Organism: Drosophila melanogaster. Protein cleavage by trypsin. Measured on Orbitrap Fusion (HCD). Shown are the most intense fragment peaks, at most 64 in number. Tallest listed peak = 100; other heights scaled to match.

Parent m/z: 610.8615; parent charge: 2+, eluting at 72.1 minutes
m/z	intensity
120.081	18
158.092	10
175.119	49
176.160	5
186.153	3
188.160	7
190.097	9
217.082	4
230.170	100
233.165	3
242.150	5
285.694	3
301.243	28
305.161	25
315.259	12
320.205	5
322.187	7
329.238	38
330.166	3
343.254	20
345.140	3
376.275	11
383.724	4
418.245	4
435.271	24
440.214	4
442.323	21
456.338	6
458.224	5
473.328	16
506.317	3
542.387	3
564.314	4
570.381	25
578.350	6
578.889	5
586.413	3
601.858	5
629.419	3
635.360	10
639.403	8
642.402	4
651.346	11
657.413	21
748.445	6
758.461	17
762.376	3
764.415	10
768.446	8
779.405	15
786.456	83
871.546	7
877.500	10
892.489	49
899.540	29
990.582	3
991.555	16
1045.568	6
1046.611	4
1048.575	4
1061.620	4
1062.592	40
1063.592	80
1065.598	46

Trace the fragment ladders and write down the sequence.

Since the precursor at m/z 610.8615 has charge 2+, its neutral mass is 1219.708 Da.

y series | from C-terminus | start H2O + H+ (19.018):
y1 175.119: +156.101 = R
y2 322.187: +147.068 = F
y3 435.271: +113.084 = L/I
y4 564.314: +129.043 = E
y5 651.346: +87.032 = S
y6 779.405: +128.059 = Q
y7 892.489: +113.084 = L/I
From: last y ion; to: whole peptide (MH+); difference: 328.23 = V with the terminal +229.16

Reading from the N-terminal end, the b series starts at a proton (1.007):
b1 329.238: +328.231 = V with the terminal +229.16
b2 442.323: +113.085 = L/I
b3 570.381: +128.058 = Q
b4 657.413: +87.032 = S
b5 786.456: +129.043 = E
b6 899.540: +113.084 = L/I
b7 1046.611: +147.071 = F
Beyond the last b ion, up to the whole peptide (MH+, less water): 156.09 = R

The sequence assigned to this spectrum is [TMT6plex]-VLQSEIFR, and its computed mass is 1219.713 Da. The ladders do not distinguish L from I.

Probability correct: 99%
Peak identities:
- y1, 175.119
- y2, 322.187
- y3, 435.271
- y4, 564.314
- y5, 651.346
- y6, 779.405
- y7, 892.489
- b1, 329.238
- b2, 442.323
- b3, 570.381
- b4, 657.413
- b5, 786.456
- b6, 899.540
- b7, 1046.611
- y1-NH3, 158.092
- y2-NH3, 305.161
- y3-NH3, 418.245
- y6-NH3, 762.376
- b4-H2O, 639.403
- b5-H2O, 768.446
- a1, 301.243
- a3, 542.387
- a4, 629.419
- a5, 758.461
- a6, 871.546
- precursor-H2O 2+, 601.858
- int SE, 217.082
- int LQ, 242.150
- int SEI, 330.166
- int QSE, 345.140
- int LQSE, 458.224
- imm F, 120.081
- whole tag, 230.170